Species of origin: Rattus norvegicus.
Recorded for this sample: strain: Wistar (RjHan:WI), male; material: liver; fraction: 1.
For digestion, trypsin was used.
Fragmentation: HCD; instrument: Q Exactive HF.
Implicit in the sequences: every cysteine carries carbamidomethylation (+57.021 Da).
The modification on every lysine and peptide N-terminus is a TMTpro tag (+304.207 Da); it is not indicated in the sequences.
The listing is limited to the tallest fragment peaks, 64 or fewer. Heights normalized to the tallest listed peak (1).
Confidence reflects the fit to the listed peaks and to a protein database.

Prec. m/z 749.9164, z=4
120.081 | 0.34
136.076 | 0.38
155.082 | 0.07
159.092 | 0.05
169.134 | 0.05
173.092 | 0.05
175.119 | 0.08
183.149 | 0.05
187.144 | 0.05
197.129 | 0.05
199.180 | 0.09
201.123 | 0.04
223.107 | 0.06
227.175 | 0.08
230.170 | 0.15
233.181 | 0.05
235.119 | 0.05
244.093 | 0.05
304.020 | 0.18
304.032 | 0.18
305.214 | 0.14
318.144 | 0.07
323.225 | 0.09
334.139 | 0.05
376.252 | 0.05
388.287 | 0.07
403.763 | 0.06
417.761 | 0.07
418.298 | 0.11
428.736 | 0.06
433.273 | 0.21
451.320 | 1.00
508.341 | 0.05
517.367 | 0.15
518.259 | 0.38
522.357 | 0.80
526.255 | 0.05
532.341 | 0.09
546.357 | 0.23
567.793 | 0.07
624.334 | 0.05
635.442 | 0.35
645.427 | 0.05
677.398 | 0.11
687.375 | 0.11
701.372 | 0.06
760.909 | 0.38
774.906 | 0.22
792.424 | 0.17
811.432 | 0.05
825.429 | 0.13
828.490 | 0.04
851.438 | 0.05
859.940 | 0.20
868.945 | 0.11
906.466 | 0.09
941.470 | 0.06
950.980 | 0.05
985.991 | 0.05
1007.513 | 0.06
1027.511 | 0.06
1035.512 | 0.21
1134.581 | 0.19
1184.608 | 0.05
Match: QLMDNEVLM[Oxidation]AFTSYATIILAK (confidence 99%)
Calculated mass: 2995.6259 Da | Precursor error: +3.5 ppm | Share of listed intensity explained: 53% | Bond coverage: 10 of 20 | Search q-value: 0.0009 | Source protein: Microsomal glutathione S-transferase 1 (Mgst1, P08011) | Measured neutral mass: 2995.636 Da | Order not fixed by the main ion series: L8-I18
Assigned peaks:
120.081 | 0.34 (immonium F)
136.076 | 0.38 (immonium Y)
155.082 | 0.07 (int(AT-H2O))
159.092 | 0.05 (?)
169.134 | 0.05 (?)
173.092 | 0.05 (int(AT))
175.119 | 0.08 (?)
183.149 | 0.05 (?)
187.144 | 0.05 (?)
197.129 | 0.05 (?)
199.180 | 0.09 (int(II-CO))
201.123 | 0.04 (?)
223.107 | 0.06 (?)
227.175 | 0.08 (int(II))
230.170 | 0.15 (?)
233.181 | 0.05 (?)
235.119 | 0.05 (?)
244.093 | 0.05 (int(NE))
304.020 | 0.18 (?)
304.032 | 0.18 (?)
305.214 | 0.14 (intact tag)
318.144 | 0.07 (?)
323.225 | 0.09 (?)
334.139 | 0.05 (?)
376.252 | 0.05 (?)
388.287 | 0.07 (?)
403.763 | 0.06 (?)
417.761 | 0.07 (?)
418.298 | 0.11 (?)
428.736 | 0.06 (?)
433.273 | 0.21 (b1)
451.320 | 1.00 (y1)
508.341 | 0.05 (y7-H2O²⁺)
517.367 | 0.15 (?)
518.259 | 0.38 (?)
522.357 | 0.80 (y2)
526.255 | 0.05 (?)
532.341 | 0.09 (?)
546.357 | 0.23 (b2)
567.793 | 0.07 (?)
624.334 | 0.05 (?)
635.442 | 0.35 (y3)
645.427 | 0.05 (?)
677.398 | 0.11 (b3)
687.375 | 0.11 (?)
701.372 | 0.06 (?)
760.909 | 0.38 (?)
774.906 | 0.22 (?)
792.424 | 0.17 (b4)
811.432 | 0.05 (?)
825.429 | 0.13 (?)
828.490 | 0.04 (?)
851.438 | 0.05 (?)
859.940 | 0.20 (?)
868.945 | 0.11 (?)
906.466 | 0.09 (b5)
941.470 | 0.06 (?)
950.980 | 0.05 (?)
985.991 | 0.05 (?)
1007.513 | 0.06 (a6)
1027.511 | 0.06 (?)
1035.512 | 0.21 (b6)
1134.581 | 0.19 (b7)
1184.608 | 0.05 (?)